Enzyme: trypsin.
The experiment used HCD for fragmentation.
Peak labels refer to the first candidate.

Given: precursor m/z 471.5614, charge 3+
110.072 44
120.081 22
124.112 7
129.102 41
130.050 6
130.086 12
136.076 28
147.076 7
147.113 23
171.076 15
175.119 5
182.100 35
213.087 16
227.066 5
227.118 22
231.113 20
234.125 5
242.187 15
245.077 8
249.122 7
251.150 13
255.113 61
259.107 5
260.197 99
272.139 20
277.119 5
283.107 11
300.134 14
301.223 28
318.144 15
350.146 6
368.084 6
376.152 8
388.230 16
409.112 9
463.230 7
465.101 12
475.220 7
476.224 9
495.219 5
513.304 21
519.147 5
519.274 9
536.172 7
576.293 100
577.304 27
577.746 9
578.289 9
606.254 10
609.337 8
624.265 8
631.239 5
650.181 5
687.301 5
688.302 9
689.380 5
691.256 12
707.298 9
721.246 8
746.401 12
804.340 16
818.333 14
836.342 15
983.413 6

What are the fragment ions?
110.072 -> Imm-H, 120.081 -> Imm-F, 129.102 -> y1-18, 130.086 -> y1-17, 147.113 -> y1, 171.076 -> b1, 242.187 -> y2-18, 260.197 -> y2, 300.134 -> b2-18, 318.144 -> b2, 350.146 -> internal HPD, 463.230 -> internal LHPD, 495.219 -> internal DELH, 609.337 -> y5, 691.256 -> b5, 804.340 -> b6

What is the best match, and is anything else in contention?
[Acetyl]-QFEDELHPDLK, probability 99%

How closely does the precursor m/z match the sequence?
Theory gives m/z 471.5613; the error is then +0.3 ppm.

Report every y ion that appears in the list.
y1, y2 and y5.